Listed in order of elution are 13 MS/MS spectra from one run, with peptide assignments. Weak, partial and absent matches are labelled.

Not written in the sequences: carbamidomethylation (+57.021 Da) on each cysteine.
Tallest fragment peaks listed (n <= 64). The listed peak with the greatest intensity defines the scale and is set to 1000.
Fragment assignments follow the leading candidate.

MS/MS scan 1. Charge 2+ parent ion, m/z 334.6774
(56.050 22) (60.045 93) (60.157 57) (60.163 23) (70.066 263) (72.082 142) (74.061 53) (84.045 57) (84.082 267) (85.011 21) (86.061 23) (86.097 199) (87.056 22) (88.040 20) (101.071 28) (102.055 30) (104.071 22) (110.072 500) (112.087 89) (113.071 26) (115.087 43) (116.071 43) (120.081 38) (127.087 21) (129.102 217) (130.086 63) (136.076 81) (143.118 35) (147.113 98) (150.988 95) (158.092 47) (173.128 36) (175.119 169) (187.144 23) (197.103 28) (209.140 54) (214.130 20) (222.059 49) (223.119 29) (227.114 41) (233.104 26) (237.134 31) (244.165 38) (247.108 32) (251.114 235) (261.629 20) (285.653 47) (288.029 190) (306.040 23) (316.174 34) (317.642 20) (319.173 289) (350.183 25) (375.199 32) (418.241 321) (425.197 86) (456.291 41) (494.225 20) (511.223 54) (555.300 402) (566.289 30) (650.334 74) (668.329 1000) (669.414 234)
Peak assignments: none
Top candidate: no confident match

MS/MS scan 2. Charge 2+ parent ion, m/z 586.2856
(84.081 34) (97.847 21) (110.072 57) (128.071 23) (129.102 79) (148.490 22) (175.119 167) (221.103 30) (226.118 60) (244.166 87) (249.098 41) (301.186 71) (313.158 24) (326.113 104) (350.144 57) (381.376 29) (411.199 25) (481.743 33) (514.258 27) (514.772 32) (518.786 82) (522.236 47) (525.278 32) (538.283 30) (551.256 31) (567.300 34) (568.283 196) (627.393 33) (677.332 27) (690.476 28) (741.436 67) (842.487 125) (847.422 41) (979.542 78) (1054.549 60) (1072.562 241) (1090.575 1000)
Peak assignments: none
Top candidate: no confident match

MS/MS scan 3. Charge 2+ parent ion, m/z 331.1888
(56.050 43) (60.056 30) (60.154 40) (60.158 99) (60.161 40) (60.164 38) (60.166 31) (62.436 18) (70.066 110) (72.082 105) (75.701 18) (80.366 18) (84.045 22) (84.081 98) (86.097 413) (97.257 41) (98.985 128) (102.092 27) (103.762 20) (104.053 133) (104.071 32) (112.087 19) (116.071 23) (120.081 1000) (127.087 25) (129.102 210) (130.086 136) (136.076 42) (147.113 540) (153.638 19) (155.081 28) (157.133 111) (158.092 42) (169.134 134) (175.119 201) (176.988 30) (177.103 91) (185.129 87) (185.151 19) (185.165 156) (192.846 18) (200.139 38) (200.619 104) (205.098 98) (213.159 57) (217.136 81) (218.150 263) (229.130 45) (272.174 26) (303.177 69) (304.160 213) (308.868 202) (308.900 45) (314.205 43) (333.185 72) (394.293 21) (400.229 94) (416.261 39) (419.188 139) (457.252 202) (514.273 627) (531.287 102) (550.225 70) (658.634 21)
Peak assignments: none
Top candidate: no confident match

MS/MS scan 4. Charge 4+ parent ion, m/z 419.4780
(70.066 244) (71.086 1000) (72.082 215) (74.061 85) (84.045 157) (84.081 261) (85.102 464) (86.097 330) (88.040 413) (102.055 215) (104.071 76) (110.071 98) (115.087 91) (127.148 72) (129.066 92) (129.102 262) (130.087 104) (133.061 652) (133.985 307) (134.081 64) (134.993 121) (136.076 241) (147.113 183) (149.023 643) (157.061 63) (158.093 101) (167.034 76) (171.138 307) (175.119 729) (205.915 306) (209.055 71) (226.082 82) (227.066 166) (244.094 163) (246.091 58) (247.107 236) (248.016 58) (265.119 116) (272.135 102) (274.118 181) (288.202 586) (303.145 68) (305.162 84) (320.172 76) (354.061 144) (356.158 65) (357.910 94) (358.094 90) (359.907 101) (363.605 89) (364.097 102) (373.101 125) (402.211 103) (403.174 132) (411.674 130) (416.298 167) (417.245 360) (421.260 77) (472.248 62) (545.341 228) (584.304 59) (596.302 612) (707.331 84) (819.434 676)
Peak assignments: none
Top candidate: unidentified

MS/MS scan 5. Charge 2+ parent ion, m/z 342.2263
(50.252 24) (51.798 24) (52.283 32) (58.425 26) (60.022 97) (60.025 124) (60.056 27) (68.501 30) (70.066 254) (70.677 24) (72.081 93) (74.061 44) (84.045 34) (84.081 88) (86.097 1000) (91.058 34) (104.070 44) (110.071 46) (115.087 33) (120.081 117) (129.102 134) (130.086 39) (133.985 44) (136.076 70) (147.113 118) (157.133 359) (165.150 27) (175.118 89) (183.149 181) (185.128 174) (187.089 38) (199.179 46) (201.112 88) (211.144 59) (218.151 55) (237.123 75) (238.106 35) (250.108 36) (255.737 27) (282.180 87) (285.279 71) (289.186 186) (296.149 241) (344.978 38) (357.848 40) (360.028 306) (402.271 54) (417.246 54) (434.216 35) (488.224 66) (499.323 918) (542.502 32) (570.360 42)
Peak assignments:
- y1, 147.113
- y2, 218.151
- y3, 289.186
- y4, 402.271
- y5, 499.323
- y6, 570.360
- b2, 185.128
- b3, 282.180
- y1-18, 129.102
- y1-17, 130.086
- a2, 157.133
- int(PI-28), 183.149
- int(PI), 211.144
- Imm-P, 70.066
- Imm-K-17, 84.081
- Imm-L/I, 86.097
Top candidate: LAPIAAK (fairly confident, 90%)

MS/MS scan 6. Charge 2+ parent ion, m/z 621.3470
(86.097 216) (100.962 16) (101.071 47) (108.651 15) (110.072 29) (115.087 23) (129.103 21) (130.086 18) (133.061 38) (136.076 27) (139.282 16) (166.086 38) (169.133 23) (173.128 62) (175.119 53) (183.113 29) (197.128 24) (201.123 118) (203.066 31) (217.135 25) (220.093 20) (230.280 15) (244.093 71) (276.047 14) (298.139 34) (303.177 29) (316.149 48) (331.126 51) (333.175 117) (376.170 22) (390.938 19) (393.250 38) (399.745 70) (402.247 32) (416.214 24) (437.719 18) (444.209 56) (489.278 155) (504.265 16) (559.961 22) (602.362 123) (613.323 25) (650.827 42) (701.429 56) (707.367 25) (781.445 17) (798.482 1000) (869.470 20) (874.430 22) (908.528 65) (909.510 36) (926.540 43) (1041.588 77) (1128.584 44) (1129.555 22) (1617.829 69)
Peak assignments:
- y1, 175.119
- y2, 303.177
- y3, 402.247
- y4, 489.278
- y5, 602.362
- y6, 701.429
- y7, 798.482
- y7^2+, 399.745
- y8, 926.540
- b2, 201.123
- b3, 316.149
- b4, 444.209
- y8-18, 908.528
- y8-17, 909.510
- b2-18, 183.113
- b3-18, 298.139
- a2, 173.128
- a4, 416.214
- int(PV-28), 169.133
- int(PV), 197.128
- int(SD), 203.066
- int(DQ), 244.093
- int(SDQ), 331.126
- Imm-L/I, 86.097
- Imm-Q, 101.071
Top candidate: LSDQPVLSVQR (confident, 99%)

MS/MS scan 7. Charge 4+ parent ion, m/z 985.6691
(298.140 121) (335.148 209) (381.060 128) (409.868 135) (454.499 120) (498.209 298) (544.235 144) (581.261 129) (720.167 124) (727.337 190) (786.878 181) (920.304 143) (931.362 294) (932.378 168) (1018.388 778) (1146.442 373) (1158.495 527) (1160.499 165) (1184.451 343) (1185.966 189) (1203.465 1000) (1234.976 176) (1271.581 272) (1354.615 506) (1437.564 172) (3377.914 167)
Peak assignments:
- y2, 335.148
- y3, 498.209
- y6, 931.362
- y7, 1018.388
- y9, 1146.442
- y10, 1203.465
- y12, 1437.564
- y20^2+, 1184.451
- y21^2+, 1234.976
- b10^2+, 544.235
- b11, 1158.495
- b12, 1271.581
- b15^2+, 786.878
- b13-18, 1354.615
- int(PEA), 298.140
Top candidate: MLCTHTGTGQAITVTPEANM(+15.99)DQESFGGASCCLYCR (fairly confident, 90%)

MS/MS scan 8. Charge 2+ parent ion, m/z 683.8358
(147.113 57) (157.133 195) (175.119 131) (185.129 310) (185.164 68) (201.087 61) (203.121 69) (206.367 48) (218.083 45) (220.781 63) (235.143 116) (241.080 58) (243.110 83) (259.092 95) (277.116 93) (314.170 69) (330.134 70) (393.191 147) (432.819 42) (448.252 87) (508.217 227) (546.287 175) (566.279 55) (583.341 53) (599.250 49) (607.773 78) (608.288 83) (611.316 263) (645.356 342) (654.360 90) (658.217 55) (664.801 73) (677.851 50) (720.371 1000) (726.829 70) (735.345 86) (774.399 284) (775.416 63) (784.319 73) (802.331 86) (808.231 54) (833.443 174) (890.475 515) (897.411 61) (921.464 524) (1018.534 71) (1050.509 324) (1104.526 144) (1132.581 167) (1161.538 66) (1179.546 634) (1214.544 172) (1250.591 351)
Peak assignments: none
Top candidate: not identified

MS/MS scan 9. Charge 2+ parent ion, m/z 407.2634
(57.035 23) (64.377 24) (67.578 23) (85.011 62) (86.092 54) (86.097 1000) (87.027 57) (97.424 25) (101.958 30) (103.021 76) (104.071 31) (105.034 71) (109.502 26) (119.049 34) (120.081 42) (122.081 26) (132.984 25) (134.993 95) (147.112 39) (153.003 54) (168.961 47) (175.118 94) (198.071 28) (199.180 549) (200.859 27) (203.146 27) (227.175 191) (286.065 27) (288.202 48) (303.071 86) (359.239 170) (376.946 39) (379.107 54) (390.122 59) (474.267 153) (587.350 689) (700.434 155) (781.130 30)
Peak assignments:
- y1, 175.118
- y2, 288.202
- y3, 359.239
- y4, 474.267
- y5, 587.350
- y6, 700.434
- b2, 227.175
- a2, 199.180
- Imm-L/I, 86.097
Top candidate: LLLDALR (fairly confident, 90%)

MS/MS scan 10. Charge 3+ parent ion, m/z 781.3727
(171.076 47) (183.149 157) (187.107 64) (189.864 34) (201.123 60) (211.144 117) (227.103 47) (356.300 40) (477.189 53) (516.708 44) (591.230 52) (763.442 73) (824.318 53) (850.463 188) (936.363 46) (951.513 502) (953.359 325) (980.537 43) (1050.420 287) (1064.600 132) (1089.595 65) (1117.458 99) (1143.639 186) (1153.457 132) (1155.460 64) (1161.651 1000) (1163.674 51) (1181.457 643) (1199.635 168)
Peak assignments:
- y7, 763.442
- y8, 850.463
- y9, 951.513
- y10, 1064.600
- y11, 1161.651
- b6, 824.318
- b7, 953.359
- b7^2+, 477.189
- b8, 1050.420
- b9, 1181.457
- b9^2+, 591.230
- y11-18, 1143.639
- b8-18^2+, 516.708
- b9-64, 1117.458
- a9, 1153.457
- int(PL-28), 183.149
- int(PL), 211.144
- int(EP), 227.103
Top candidate: EM(+15.99)FREDEPMPLTSGEFAVLK (fairly confident, 90%)

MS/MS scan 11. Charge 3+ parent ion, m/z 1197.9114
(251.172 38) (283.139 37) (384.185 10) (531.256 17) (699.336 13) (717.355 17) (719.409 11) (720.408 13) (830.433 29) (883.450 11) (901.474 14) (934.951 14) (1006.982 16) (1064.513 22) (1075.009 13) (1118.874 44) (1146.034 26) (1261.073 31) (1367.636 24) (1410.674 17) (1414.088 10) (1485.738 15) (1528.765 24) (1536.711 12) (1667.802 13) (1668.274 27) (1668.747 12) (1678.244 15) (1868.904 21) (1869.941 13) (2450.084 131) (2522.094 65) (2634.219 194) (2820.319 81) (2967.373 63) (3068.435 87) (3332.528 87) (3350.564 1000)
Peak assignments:
- y6, 719.409
- y12, 1528.765
- y16, 1868.904
- y16^2+, 934.951
- y18^2+, 1006.982
- y21, 2450.084
- y22^2+, 1261.073
- y23, 2634.219
- y25, 2820.319
- y25^2+, 1410.674
- y26, 2967.373
- y27, 3068.435
- y30, 3350.564
- b30, 3332.528
- y14-17, 1667.802
- int(QPG), 283.139
- int(PGQT), 384.185
- int(PGQTF), 531.256
Top candidate: IQPGQTFSVLACYNGSPSGVYQCAMRPNFTIK (fairly confident, 90%)

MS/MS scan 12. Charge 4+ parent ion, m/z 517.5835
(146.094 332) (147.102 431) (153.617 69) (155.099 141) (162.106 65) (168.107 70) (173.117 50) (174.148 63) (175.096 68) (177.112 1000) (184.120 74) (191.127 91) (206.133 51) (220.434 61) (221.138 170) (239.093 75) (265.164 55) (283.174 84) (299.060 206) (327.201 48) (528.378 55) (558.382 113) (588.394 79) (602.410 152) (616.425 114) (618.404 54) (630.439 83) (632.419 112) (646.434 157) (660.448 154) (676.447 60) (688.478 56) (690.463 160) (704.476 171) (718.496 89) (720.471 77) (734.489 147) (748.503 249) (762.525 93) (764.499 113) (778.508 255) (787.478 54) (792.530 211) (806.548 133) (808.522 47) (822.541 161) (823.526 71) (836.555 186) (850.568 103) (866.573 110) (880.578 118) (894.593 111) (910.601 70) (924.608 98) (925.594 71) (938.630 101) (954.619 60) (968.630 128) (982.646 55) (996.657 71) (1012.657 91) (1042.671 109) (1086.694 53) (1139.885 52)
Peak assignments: none
Top candidate: not identified

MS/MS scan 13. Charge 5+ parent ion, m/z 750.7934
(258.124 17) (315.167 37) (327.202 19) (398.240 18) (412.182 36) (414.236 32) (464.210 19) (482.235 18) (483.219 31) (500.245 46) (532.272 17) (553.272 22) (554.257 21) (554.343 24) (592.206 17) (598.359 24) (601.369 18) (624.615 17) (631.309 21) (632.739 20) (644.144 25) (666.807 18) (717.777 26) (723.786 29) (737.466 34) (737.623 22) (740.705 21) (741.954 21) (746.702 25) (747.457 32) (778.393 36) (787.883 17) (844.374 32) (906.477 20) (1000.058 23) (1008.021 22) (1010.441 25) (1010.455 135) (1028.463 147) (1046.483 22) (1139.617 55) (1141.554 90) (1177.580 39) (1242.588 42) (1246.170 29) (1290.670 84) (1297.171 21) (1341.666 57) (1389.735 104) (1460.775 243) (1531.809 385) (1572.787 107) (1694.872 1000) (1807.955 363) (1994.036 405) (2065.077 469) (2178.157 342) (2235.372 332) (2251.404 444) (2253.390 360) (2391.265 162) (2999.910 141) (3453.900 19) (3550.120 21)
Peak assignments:
- y8^2+, 532.272
- y9, 1177.580
- y10, 1290.670
- y11, 1389.735
- y12, 1460.775
- y13, 1531.809
- y14, 1694.872
- y15, 1807.955
- y16, 1994.036
- y17, 2065.077
- y18, 2178.157
- y20, 2391.265
- b5, 500.245
- b9, 844.374
- b16, 1572.787
- b4-17, 412.182
- b5-18, 482.235
- b5-17, 483.219
- b6-18, 553.272
- b6-17, 554.257
- b11-18, 1028.463
- b12-18, 1141.554
- b13-18, 1242.588
- b14-18, 1341.666
- int(AW), 258.124
- int(TVN), 315.167
- int(NVL), 327.202
- int(NVLA), 398.240
- int(TVNV), 414.236
Top candidate: QTAQAAGTDTTITVNVLAWLYAAVINGDRWFLNR (fairly confident, 90%)

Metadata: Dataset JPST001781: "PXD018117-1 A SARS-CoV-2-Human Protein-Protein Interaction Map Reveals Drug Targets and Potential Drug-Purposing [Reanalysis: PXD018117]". Affinity-purification mass spectrometry was used to map physical interactions between 26 SARS-CoV-2 proteins, used as baits, and human host proteins in cultured human cells, to find druggable host factors. Peptides were generated by digestion with trypsin. Spectra from Q Exactive Plus.